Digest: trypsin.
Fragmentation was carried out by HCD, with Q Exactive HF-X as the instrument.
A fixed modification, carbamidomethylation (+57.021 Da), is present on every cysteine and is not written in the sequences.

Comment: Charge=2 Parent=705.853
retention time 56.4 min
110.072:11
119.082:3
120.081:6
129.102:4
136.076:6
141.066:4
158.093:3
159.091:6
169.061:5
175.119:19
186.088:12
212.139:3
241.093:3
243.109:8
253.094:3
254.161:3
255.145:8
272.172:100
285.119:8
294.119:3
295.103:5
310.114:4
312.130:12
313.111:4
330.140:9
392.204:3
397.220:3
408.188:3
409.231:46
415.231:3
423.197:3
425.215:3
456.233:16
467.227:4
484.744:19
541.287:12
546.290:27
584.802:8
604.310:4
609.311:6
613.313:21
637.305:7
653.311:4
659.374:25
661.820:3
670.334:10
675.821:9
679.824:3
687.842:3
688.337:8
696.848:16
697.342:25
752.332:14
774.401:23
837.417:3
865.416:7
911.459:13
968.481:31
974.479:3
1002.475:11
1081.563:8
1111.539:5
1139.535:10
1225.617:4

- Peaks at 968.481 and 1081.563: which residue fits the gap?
  The gap equals 113.082 and corresponds to leucine or isoleucine (L/I), which has a residue mass of 113.084.

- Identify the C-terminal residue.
  Arginine (R).

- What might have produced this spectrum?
  ANGSLGHDIHHPR [almost certain]

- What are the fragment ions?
  110.07 immonium H; 158.09 a2; 169.06 b2-17; 175.12 y1; 186.09 b2; 243.11 b3; 253.09 internal HD; 254.16 y2-18; 255.15 y2-17; 272.17 y2; 310.11 internal GHD; 312.13 b4-18; 313.11 b4-17; 330.14 b4; 392.20 y3-17; 409.23 y3; 423.20 internal LGHD; 425.22 b5-18; 456.23 y7(2+); 484.74 y8(2+); 541.29 y9(2+); 546.29 y4; 584.80 y10(2+); 604.31 y11-18(2+); 609.31 a7; 613.31 y11(2+); 637.31 b7; 659.37 y5; 661.82 y12-17(2+); 670.33 y12(2+); 696.85 precursor-18(2+); 697.34 precursor-17(2+); 752.33 b8; 774.40 y6; 837.42 a9; 865.42 b9; 911.46 y7; 968.48 y8; 974.48 a10; 1002.48 b10; 1081.56 y9; 1111.54 a11; 1139.54 b11; 1225.62 y11

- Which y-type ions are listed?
  y1, y2, y3, y4, y5, y6, y7, y8, y9, y10, y11 and y12.

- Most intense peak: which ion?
  m/z 272.172 represents y2, namely the last 2 residues (PR), charge 1+.